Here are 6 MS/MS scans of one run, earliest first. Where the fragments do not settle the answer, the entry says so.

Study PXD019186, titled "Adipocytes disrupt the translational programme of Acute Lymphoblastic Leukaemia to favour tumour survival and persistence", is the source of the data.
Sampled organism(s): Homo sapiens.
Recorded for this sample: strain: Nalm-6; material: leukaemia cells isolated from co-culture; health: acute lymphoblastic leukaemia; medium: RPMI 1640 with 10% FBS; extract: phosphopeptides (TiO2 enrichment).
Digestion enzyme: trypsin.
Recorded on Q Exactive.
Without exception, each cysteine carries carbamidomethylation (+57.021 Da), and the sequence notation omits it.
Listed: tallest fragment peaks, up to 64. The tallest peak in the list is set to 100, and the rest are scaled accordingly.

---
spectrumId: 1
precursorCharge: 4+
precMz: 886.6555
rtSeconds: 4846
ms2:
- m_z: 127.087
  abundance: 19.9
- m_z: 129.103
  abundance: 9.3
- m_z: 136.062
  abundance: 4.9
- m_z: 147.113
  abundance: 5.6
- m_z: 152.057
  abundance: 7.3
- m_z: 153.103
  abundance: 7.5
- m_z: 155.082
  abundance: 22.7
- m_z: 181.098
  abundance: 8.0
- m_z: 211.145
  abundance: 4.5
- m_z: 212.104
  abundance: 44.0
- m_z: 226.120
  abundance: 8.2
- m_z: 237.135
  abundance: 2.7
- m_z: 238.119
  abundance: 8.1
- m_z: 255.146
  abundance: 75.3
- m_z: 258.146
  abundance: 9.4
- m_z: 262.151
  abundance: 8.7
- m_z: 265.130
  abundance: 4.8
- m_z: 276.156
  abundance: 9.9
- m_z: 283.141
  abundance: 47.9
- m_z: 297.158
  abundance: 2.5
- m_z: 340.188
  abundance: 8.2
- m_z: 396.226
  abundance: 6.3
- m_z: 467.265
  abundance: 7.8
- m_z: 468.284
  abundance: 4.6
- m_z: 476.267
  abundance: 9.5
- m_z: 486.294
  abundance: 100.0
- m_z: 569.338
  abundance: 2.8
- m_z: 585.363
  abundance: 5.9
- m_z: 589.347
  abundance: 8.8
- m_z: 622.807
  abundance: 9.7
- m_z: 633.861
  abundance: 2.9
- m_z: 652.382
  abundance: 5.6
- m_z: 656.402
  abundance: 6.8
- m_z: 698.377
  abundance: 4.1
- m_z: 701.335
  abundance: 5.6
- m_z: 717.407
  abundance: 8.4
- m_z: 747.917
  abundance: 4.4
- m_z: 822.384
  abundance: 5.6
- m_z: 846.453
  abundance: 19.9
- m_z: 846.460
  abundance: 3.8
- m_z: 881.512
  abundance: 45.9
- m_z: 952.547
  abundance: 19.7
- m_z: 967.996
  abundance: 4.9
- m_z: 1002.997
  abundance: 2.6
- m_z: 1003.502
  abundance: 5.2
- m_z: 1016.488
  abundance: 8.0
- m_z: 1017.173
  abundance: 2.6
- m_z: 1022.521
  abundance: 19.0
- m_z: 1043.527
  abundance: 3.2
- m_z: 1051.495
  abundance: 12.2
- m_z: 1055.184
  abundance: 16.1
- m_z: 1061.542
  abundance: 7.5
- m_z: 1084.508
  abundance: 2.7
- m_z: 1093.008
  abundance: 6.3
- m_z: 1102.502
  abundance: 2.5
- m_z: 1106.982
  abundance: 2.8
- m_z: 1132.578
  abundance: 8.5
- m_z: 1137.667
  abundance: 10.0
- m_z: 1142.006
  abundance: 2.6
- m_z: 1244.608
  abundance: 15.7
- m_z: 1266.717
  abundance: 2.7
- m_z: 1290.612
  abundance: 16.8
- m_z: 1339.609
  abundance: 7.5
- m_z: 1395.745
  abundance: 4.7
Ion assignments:
147.113 y(1) +K
276.156 y(2) +E
486.294 y(4) +PL
585.363 y(5) +V
656.402 y(6) +A
881.512 y(8) +PQ
952.547 y(9) +A
1137.667 y(11) +GK
569.338 y(11)++
1266.717 y(12) +E
633.861 y(12)++
1395.745 y(13) +E
698.377 y(13)++
747.917 y(14)++ +V
155.082 b(2) +GP
212.104 b(3) +G
283.141 b(4) +A
129.103 y(1)-H2O
258.146 y(2)-H2O
468.284 y(4)-H2O
265.130 b(4)-H2O
127.087 a(2)
255.146 a(4)
211.145 int PL
226.120 int PQ
297.158 int APQ
340.188 int PLE
396.226 int PQAV
476.267 int PGLAH
589.347 int PGLAHL
Rank 1: GPGAPGLAHLQES[+79.9663]QAGS[+79.9663]DTDVEEGKAPQAVPLEK (40%); alternatively GPGAPGLAHLQESQAGS[+79.9663]DT[+79.9663]DVEEGKAPQAVPLEK (25%); alternatively GPGAPGLAHLQES[+79.9663]QAGSDT[+79.9663]DVEEGKAPQAVPLEK (20%)
Too few site-determining ions to place the modification firmly.
Protein: Mediator of DNA damage checkpoint protein 1 (MDC1, Q14676)
Position in protein: 360-393
Organism: Homo sapiens

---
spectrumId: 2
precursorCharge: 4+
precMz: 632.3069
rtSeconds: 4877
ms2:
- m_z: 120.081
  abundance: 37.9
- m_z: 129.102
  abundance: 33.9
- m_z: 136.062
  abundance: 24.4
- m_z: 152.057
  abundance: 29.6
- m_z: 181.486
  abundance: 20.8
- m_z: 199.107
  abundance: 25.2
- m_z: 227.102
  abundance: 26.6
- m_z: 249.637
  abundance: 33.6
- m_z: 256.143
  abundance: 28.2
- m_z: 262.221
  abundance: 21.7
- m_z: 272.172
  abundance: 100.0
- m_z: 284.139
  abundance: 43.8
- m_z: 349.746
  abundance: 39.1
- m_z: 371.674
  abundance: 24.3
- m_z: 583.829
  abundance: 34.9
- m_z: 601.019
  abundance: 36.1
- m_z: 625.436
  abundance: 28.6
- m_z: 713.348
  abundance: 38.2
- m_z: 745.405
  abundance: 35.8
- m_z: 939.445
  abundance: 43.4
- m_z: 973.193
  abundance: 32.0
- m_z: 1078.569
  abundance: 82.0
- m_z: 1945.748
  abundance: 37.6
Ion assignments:
272.172 y(2) +PR
249.637 y(4)++ +PE
713.348 b(7)
939.445 b(9) +PE
1078.569 y(10)-H3PO4
745.405 y(13)-H3PO4++
199.107 int PE-CO
227.102 int PE
256.143 int PW-CO
284.139 int PW
120.081 immonium F
Rank 1: KPSPSESPEPWKPFPAVS[+79.9663]PEPR (60%)

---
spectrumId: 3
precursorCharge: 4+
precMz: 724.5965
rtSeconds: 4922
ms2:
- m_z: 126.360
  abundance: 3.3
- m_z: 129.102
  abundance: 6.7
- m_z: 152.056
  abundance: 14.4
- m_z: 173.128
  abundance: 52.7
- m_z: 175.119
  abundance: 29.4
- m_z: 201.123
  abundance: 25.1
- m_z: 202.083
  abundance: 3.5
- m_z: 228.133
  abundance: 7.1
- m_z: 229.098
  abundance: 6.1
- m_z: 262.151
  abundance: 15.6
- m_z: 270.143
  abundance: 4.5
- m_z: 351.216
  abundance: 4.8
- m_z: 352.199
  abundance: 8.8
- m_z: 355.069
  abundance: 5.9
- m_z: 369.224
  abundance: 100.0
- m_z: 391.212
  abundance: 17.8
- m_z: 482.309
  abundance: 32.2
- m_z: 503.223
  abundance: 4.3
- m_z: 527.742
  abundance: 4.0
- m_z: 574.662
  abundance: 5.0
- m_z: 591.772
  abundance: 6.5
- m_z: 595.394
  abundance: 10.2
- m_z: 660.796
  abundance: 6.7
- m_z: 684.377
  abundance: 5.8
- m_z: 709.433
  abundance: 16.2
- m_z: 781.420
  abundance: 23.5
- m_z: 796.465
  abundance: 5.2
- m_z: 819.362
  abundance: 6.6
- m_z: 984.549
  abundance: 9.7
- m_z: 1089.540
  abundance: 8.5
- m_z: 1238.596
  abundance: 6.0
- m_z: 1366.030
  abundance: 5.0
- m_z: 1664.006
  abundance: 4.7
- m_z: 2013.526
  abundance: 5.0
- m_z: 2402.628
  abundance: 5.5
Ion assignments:
175.119 y(1) +R
369.224 y(3) +PP
482.309 y(4) +I
595.394 y(5) +I
709.433 y(6) +N
796.465 y(7) +S
984.549 y(9) +ST
201.123 b(2) +TV
351.216 y(3)-H2O
352.199 y(3)-NH3
270.143 b(3)-H2O
173.128 a(2)
202.083 int SN
228.133 int NI
Rank 1: TVSS[+79.9663]PPTS[+79.9663]PRPGSAATVSASTSNIIPPR (20%); alternatively TVS[+79.9663]S[+79.9663]PPTSPRPGSAATVSASTSNIIPPR (5%); alternatively TVS[+79.9663]SPPTS[+79.9663]PRPGSAATVSASTSNIIPPR (5%); alternatively TVSS[+79.9663]PPTSPRPGSAATVS[+79.9663]ASTSNIIPPR (5%)
Too few site-determining ions to place the modification firmly.

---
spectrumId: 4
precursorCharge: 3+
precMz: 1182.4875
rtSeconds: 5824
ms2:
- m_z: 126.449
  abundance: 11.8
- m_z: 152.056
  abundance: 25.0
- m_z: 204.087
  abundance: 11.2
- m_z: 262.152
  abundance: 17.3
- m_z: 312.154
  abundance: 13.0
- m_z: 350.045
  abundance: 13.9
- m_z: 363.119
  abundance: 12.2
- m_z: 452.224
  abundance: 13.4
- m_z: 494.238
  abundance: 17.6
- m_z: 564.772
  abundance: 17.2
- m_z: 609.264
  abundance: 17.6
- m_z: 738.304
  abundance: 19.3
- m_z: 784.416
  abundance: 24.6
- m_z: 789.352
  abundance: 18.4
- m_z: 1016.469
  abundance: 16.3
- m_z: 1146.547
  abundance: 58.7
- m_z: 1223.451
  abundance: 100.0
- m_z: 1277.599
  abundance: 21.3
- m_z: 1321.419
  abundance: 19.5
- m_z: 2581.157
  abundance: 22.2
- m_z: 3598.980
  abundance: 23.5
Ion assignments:
262.152 y(2) +SR
494.238 y(4) +TM
609.264 y(5) +D
738.304 y(6) +E
1321.419 y(11)
1146.547 b(11)
1277.599 b(12) +M
1223.451 y(11)-H3PO4
564.772 b(11)-H2O++
2581.157 b(25)-H3PO4
Rank 1: HLAGYESSSTLMTSELESTSLGDS[+79.9663]DEEDTMSR (90%)
Error: +0.7 ppm
Backbone bonds with an ion: 7 of 31
Protein: Segment polarity protein dishevelled homolog DVL-2 (DVL2, O14641)
Position in protein: 188-219
Organism: Homo sapiens

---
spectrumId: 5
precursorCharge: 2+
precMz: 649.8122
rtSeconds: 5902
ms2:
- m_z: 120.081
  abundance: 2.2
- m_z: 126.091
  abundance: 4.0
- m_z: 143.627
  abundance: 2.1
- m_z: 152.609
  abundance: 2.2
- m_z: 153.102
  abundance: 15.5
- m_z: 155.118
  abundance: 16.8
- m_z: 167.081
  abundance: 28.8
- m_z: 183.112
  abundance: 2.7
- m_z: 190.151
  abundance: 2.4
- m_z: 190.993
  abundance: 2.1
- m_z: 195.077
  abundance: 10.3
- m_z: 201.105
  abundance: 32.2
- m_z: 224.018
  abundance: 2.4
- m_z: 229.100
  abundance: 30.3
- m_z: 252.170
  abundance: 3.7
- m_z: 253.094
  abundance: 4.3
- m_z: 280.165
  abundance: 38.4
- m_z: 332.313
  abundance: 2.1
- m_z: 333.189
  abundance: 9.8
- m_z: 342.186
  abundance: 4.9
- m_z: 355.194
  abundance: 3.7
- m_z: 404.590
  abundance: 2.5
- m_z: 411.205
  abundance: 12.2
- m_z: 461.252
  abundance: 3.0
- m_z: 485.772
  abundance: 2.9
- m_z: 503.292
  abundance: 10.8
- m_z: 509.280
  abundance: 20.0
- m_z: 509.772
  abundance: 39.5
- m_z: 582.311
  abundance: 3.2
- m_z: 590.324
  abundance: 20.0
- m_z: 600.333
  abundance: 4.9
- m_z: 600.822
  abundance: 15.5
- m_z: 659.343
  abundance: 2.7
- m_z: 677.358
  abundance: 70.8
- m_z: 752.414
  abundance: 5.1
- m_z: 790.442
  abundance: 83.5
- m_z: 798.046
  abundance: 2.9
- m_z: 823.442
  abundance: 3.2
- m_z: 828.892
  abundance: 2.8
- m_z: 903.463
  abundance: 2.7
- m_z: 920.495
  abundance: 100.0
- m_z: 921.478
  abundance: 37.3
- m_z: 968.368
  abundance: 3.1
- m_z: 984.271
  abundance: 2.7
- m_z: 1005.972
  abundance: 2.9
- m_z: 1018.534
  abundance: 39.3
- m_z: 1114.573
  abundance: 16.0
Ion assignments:
333.189 y(3) +TGR
503.292 y(5) +GL
590.324 y(6) +S
677.358 y(7) +S
790.442 y(8) +L
921.478 y(9) +M
461.252 y(9)++
1018.534 y(10) +P
509.772 y(10)++
659.343 y(7)-H2O
903.463 y(9)-H2O
1114.573 y(11)-NH3
183.112 b(2)-H3PO4
280.165 b(3)-H3PO4
411.205 b(4)-H3PO4
253.094 a(2)
600.822 p-H3PO4++
201.105 int PM-CO
229.100 int PM
342.186 int LPM
Rank 1: S[+79.9663]LPMLSSGLTGR (99%)
Error: -0.2 ppm
Backbone bonds with an ion: 7 of 11
Protein: Bromo adjacent homology domain-containing 1 protein (BAHD1, Q8TBE0)
Position in protein: 8-19
Organism: Homo sapiens

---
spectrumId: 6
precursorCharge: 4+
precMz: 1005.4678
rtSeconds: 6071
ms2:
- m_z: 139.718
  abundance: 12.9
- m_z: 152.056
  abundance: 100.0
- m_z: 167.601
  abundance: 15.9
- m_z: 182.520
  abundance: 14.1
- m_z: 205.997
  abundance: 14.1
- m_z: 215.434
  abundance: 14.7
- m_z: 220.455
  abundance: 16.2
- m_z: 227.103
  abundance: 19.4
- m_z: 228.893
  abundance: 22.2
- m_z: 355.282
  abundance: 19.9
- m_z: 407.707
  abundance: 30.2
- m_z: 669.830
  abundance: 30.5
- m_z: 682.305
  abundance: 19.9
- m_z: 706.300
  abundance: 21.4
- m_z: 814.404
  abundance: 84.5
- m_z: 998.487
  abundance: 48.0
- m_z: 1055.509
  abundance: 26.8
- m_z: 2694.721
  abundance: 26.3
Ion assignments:
814.404 y(8)
407.707 y(8)++
998.487 y(10) +PS
1055.509 y(11) +G
669.830 y(13)++ +PW
227.103 int PE
Rank 1: QSHFPETLGPPSASSPESPVLAAS[+79.9663]PEPWGPSPAASPESR (15%); alternatively QSHFPETLGPPSASSPES[+79.9663]PVLAASPEPWGPSPAASPESR (15%); alternatively QSHFPETLGPPSASS[+79.9663]PESPVLAASPEPWGPSPAASPESR (15%)
Too few site-determining ions to place the modification firmly.